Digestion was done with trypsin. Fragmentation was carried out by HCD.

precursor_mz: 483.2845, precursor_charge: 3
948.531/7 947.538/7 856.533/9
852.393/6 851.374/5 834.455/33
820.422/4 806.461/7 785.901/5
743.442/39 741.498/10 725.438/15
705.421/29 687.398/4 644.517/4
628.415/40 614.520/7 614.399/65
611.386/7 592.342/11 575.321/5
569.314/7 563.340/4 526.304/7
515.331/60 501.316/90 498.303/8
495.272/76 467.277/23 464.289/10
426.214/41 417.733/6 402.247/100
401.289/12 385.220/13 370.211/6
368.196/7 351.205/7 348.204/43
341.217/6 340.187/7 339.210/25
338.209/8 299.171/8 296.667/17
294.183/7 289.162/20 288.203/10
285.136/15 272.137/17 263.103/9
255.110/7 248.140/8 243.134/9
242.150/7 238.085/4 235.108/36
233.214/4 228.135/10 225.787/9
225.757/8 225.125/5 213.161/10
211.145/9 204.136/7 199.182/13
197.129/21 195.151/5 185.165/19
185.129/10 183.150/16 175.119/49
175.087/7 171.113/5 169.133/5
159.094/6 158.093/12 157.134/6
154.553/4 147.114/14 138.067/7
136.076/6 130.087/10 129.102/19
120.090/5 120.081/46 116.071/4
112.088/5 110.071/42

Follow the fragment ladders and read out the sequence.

The precursor is at m/z 483.2845, its charge is 3+, and its neutral mass is 1446.832 Da.

The y ladder begins at 19.018 (water plus a proton) and is read from the C-terminus:
y1 175.119: +156.101 = R
y2 289.162: +114.043 = N
y3 402.247: +113.085 = L/I
y4 501.316: +99.069 = V
y5 614.399: +113.083 = L/I
y6 743.442: +129.043 = E
y7 856.533: +113.091 = L/I
Whole peptide (MH+) minus the last y ion: 591.31 = residues left unassigned

With a proton (1.007) as the starting point, the b ladder from the N-terminus reads:
b2 211.145: +210.138 = a gap consistent with L/I + P
b3 348.204: +137.059 = H
b4 495.272: +147.068 = F
b(n) 834.455: +339.183 = residues left unassigned
b(n) 947.538: +113.083 = L/I

The complement of y 856.533 lies 97.04 from b 495.272: P

That gives {210.138}HFPLELVLNR; these steps do not settle the rest. Any L could be I.

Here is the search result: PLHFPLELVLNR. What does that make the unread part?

PL accounts for the 210.138 gap (calc. 210.137).
Calculated mass 1446.835 Da; observed 1446.832 Da.

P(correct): 99%
Assignments: 175.119 is y1+, 289.162 is y2+, 402.247 is y3+, 501.316 is y4+, 614.399 is y5+, 743.442 is y6+, 856.533 is y7+, 211.145 is b2+, 348.204 is b3+, 495.272 is b4+, 248.140 is b4++, 296.667 is b5++, 834.455 is b7+, 417.733 is b7++, 947.538 is b8+, 158.093 is y1-NH3+, 272.137 is y2-NH3+, 385.220 is y3-NH3+, 725.438 is y6-H2O+, 687.398 is b6-H2O+, 183.150 is a2+, 467.277 is a4+, 806.461 is a7+, 185.165 is int. LV-CO, 213.161 is int. LV, 225.125 is int. LE-H2O, 228.135 is int. LN, 243.134 is int. LE, 285.136 is int. HF, 340.187 is int. PLE, 110.071 is imm(H), 112.088 is imm(R-NH3), 120.081 is imm(F)